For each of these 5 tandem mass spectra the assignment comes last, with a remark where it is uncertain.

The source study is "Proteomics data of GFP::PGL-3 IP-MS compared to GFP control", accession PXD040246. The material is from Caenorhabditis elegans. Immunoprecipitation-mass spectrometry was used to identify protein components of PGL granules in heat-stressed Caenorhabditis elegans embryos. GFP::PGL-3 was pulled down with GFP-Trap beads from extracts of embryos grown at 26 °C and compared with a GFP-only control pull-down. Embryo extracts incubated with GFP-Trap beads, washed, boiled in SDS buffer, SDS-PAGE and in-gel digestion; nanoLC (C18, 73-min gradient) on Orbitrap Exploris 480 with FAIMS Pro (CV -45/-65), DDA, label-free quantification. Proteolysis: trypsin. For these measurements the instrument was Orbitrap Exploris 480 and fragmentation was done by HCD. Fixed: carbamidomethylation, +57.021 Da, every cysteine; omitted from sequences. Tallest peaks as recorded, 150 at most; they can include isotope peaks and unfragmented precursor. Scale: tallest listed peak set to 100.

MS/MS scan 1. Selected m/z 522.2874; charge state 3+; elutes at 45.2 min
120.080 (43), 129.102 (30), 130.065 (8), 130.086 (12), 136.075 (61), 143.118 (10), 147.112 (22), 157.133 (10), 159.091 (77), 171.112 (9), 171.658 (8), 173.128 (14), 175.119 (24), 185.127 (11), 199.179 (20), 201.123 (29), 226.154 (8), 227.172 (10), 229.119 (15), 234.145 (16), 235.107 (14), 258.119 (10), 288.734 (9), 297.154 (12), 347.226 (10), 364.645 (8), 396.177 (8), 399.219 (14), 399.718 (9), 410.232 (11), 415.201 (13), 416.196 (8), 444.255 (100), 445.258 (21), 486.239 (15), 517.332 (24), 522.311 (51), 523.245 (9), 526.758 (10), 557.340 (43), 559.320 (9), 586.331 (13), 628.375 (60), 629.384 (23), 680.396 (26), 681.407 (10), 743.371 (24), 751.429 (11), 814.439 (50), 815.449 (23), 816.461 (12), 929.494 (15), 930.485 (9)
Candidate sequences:
1. KPSIMADAAYAVLSK | secure
Modified residues: none | Calculated monoisotopic mass: 1563.8331 Da | Cleavages seen: 8 of 14 | Protein match: Hydroxysteroid dehydrogenase-like protein 2 (dhs-6, Q09979) | Organism: Caenorhabditis elegans | Neutral mass: 1563.840 Da | Stretches of unproven order: K1-P2, S3-D7, A11-V12
Explained peaks: y1+ (147.112), y2+ (234.145), y3+ (347.226), y5+ (517.332), y6+ (680.396), y7+ (751.429), b2+ (226.154), b7+ (743.371), y1-H2O+ (129.102), y1-NH3+ (130.086), immonium Y (136.075)

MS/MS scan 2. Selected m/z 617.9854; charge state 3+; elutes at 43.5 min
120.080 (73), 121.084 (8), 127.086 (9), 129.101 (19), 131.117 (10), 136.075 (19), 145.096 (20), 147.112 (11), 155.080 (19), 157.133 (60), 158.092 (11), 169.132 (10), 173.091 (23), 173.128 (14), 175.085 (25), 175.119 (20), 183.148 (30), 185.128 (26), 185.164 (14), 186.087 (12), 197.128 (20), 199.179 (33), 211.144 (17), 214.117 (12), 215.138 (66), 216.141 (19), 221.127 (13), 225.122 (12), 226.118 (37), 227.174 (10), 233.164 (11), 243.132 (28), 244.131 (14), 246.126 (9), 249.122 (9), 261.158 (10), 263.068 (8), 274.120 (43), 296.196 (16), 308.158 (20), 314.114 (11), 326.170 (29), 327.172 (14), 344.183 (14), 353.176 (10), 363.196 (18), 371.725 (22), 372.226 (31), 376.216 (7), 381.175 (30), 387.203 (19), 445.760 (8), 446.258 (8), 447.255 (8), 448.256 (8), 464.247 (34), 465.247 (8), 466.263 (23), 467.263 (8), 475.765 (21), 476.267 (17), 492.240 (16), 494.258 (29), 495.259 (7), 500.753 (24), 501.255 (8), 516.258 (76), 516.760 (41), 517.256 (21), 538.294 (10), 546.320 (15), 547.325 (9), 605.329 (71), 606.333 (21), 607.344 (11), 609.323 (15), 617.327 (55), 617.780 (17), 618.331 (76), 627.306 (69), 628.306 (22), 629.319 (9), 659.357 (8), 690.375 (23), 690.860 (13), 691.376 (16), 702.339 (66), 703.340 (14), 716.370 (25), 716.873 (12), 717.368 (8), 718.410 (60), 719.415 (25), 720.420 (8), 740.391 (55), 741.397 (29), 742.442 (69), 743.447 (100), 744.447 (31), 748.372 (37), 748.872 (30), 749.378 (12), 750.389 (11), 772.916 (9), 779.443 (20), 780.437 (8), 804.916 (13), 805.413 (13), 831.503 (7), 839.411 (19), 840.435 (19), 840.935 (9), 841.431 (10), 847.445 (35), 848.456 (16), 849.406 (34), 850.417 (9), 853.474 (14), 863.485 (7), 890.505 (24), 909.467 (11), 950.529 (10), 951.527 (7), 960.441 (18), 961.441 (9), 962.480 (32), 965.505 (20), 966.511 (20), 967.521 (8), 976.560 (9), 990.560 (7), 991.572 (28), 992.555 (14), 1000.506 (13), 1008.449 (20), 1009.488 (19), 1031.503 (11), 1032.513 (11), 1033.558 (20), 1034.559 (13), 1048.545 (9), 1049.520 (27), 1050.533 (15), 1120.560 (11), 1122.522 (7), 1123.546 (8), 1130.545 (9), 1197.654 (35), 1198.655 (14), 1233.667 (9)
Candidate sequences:
1. ATAIDM[Oxidation]SLSDIISTNRK | secure
Modified residues: oxidation on M6 | Calculated monoisotopic mass: 1850.9408 Da | Cleavages seen: 10 of 16 | Protein match: Chromatin target of PRMT1 protein C-terminal domain-containing protein (aly-2, O62183) | Organism: Caenorhabditis elegans | Neutral mass: 1850.934 Da | Stretches of unproven order: A1-T2, S7-L8, S9-D10, S13-R16
Explained peaks: y1+ (147.112), y5+ (605.329), y6+ (718.410), y7+ (831.503), y9+ (1033.558), y11+ (1233.667), y12++ (690.860), y13++ (748.372), y14++ (804.916), y15++ (840.435), b2+ (173.091), b3+ (244.131), y1-H2O+ (129.101), y13-CH4SO++ (716.370), y14-CH4SO++ (772.916), b2-H2O+ (155.080), b3-H2O+ (226.118), a2+ (145.096), y5+ isotope (606.333), y13-CH4SO++ isotope (716.873), y13-CH4SO++ 2nd isotope (717.368), y6+ isotope (719.415), y6+ 2nd isotope (720.420), y13++ isotope (748.872), y13++ 2nd isotope (749.378), y14++ isotope (805.413), y15++ isotope (840.935), y15++ 2nd isotope (841.431), y9+ isotope (1034.559)

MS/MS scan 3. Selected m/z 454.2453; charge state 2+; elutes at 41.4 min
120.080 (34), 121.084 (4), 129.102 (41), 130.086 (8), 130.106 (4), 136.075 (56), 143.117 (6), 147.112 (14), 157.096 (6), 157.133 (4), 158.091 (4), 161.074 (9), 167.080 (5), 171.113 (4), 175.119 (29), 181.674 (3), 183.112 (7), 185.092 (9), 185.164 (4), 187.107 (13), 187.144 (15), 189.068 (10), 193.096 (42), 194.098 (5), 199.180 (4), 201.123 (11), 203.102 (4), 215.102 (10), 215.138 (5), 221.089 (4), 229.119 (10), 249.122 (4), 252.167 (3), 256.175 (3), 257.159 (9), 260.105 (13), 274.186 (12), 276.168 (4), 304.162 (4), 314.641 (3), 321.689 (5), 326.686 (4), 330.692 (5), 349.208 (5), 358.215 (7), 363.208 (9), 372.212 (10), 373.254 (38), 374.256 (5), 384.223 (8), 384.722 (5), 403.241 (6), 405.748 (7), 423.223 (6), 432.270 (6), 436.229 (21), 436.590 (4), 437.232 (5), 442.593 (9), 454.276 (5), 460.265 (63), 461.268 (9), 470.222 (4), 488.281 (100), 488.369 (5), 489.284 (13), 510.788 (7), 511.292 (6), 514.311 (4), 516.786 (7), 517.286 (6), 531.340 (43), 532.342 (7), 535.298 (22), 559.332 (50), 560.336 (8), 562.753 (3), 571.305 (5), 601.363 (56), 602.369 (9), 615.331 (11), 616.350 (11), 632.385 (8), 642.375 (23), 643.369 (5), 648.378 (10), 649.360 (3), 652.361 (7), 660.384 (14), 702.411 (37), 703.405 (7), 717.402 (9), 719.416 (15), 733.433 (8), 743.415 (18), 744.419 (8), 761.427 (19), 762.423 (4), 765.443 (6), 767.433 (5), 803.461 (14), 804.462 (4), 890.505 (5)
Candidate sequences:
1. GMALVGFGR | probable
Modified residues: none | Calculated monoisotopic mass: 906.4746 Da | Cleavages seen: 5 of 8 | Protein match: Splicing factor 3B subunit 3 (teg-4, O44985) | Organism: Caenorhabditis elegans | Neutral mass: 906.476 Da | Stretches of unproven order: G1-M2, G6-G8
Explained peaks: y1+ (175.119), y4+ (436.229), y5+ (535.298), y6+ (648.378), y7+ (719.416), b2+ (189.068), b3+ (260.105), y1-NH3+ (158.091), a2+ (161.074), immonium F (120.080), immonium F isotope (121.084), y4+ isotope (437.232)

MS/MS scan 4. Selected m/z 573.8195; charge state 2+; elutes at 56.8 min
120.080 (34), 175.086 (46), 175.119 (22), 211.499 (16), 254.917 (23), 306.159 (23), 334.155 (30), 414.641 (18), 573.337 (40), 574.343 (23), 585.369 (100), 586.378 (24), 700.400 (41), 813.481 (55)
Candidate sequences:
1. FWLDPTVLR | secure
Modified residues: none | Calculated monoisotopic mass: 1145.6233 Da | Cleavages seen: 4 of 8 | Protein match: GTF3C1 extended winged-helix domain-containing protein (tftc-1, U4PBT1) | Organism: Caenorhabditis elegans | Neutral mass: 1145.624 Da | Stretches of unproven order: F1-W2, P5-L8
Explained peaks: y1+ (175.119), y5+ (585.369), y6+ (700.400), y7+ (813.481), b2+ (334.155), a2+ (306.159), immonium F (120.080), y5+ isotope (586.378)

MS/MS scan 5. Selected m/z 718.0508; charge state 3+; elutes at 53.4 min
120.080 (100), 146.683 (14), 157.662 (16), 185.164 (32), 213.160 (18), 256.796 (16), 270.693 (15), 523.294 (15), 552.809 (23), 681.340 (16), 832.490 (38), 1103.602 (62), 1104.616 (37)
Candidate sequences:
1. VIEQAITM[Oxidation]FPSSPQALYLK | uncertain
Neutral mass: 2151.131 Da
Explained peaks: y7+ (832.490), y10+ (1103.602), b2+ (213.160), b5-H2O+ (523.294), a2+ (185.164), immonium F (120.080)